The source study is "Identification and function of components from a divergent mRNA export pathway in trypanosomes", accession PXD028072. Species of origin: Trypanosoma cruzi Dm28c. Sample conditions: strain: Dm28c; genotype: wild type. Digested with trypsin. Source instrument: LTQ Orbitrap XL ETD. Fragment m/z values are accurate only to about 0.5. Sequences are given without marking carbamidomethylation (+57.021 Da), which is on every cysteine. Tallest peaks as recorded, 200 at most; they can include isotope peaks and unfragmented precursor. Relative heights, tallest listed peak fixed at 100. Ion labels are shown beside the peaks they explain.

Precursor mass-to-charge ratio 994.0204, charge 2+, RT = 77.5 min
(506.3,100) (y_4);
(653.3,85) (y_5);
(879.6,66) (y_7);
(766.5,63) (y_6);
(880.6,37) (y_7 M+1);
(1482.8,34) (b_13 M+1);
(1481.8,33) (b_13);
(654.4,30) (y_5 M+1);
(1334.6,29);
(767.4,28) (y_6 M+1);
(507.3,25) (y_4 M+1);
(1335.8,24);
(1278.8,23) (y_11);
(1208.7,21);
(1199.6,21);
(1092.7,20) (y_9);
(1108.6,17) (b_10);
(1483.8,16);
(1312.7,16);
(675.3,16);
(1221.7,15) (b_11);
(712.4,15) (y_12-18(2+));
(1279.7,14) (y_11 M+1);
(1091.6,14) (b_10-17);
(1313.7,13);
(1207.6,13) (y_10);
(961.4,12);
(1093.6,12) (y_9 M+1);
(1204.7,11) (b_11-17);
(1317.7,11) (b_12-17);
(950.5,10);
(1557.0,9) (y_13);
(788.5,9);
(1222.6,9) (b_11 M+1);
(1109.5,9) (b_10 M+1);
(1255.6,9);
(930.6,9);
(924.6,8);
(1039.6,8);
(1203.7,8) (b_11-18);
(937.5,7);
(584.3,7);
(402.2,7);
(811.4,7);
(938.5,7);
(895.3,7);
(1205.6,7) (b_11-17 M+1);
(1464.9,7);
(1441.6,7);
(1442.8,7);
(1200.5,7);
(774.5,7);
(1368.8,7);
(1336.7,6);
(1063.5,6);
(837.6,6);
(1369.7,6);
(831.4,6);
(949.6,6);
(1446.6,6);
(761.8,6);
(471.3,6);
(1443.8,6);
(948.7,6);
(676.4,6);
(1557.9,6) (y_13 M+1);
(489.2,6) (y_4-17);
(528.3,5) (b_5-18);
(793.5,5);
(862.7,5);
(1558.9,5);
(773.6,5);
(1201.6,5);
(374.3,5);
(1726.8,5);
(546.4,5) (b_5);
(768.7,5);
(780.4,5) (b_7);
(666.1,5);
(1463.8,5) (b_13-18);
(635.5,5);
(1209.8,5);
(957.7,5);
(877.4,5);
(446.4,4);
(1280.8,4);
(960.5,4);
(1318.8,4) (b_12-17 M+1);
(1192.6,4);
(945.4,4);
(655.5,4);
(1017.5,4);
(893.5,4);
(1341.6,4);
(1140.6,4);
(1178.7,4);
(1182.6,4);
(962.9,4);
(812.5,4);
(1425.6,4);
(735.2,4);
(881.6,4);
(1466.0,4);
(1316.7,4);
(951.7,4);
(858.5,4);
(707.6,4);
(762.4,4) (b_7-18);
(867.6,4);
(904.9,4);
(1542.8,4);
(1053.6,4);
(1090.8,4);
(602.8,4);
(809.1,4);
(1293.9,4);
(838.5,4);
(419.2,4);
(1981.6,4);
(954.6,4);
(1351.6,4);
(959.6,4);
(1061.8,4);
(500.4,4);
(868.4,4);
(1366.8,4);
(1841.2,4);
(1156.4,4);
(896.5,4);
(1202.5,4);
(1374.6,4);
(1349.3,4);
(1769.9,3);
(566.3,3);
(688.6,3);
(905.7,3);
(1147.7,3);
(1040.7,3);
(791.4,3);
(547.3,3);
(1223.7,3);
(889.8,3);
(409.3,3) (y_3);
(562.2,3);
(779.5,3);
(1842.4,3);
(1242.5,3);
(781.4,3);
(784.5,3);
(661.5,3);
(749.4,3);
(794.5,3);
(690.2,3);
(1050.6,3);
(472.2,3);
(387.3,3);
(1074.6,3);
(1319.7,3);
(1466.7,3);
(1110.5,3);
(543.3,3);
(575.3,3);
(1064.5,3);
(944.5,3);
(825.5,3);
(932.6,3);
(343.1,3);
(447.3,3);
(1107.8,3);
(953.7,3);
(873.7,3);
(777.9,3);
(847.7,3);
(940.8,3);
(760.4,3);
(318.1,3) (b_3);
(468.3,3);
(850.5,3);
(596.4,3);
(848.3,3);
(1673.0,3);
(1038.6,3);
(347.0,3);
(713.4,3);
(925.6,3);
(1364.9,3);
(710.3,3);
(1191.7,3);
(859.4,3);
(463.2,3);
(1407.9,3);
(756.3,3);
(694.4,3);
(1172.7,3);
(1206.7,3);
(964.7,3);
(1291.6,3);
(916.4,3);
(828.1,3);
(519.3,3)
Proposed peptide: FLGLDYADNVILFPAYR
ID confidence: 99%
Calculated monoisotopic mass: 1986.0251 Da
Precursor mass error: +0.6 ppm
Matched intensity: 48%
Protein: Uncharacterized protein (TCDM_07553, V5B9S2)
Residues: 33-49
Species: Trypanosoma cruzi
Stretches of unproven order: F1-G3, N9-V10, A15-R17